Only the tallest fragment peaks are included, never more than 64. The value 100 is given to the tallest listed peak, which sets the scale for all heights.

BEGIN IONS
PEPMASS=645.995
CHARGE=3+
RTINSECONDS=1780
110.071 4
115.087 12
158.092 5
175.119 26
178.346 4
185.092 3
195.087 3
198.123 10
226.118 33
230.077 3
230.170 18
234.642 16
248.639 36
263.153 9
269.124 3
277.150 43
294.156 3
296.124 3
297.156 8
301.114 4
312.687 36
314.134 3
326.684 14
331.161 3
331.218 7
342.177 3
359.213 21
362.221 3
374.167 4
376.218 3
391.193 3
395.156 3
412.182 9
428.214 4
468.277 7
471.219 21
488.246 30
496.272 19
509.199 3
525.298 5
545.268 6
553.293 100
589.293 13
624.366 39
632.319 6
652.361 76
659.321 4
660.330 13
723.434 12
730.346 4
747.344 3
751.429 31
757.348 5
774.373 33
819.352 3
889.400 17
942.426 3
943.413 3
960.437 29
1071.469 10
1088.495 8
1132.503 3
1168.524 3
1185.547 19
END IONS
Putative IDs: {"[TMT6plex]-EHGVVPQADNATPSER": "near certain"}
Mods: a TMT 6/10/11-plex tag on the N-terminus
Matched intensity: 86%
Bonds covered: 14 of 15
Protein: DnaJ homolog subfamily C member 2 (DNAJC2, Q99543)
Residues: 528-543
Taxon: Homo sapiens
Matched peaks:
110.071: immonium H
158.092: y(1)-NH3
175.119: y(1)
185.092: int(PS)
195.087: int(HG)
198.123: int(PQ-CO)
226.118: int(PQ)
230.077: int(DN)
230.170: intact tag
248.639: b(2)++
277.150: b(3)++
294.156: int(HGV)
296.124: int(PSE-H2O)
297.156: int(PQA)
301.114: int(ADN)
314.134: int(PSE)
326.684: b(4)++
331.218: a(1)
359.213: b(1)
374.167: y(3)-NH3
376.218: b(5)++
391.193: y(3)
412.182: int(PQAD)
468.277: a(2)
471.219: y(4)-NH3
488.246: y(4)
496.272: b(2)
525.298: a(3)
553.293: b(3)
589.293: y(5)
624.366: a(4)
652.361: b(4)
660.330: y(6)
723.434: a(5)
751.429: b(5)
757.348: y(7)-NH3
774.373: y(7)
889.400: y(8)
942.426: y(9)-H2O
943.413: y(9)-NH3
960.437: y(9)
1071.469: y(10)-NH3
1088.495: y(10)
1168.524: y(11)-NH3
1185.547: y(11)
Likely also present: [TMT6plex]-AQDDC[Carbamidomethyl]LPSR [z=2] - y(5) 632.319, b(4) 659.321, y(6) 747.344, b(5) 819.352

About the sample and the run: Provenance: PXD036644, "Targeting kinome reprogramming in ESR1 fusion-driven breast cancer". Species in the dataset: Homo sapiens and Mus musculus. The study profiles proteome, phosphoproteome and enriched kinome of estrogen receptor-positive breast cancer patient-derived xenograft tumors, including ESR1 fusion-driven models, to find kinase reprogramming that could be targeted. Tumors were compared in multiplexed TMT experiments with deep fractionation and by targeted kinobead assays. Experimental condition: material: patient-derived xenograft tumor; clinical group: ER-positive breast cancer; fraction: 05. The protein sample was treated with trypsin for digestion. MS instrument: LTQ Orbitrap | fragmentation: HCD.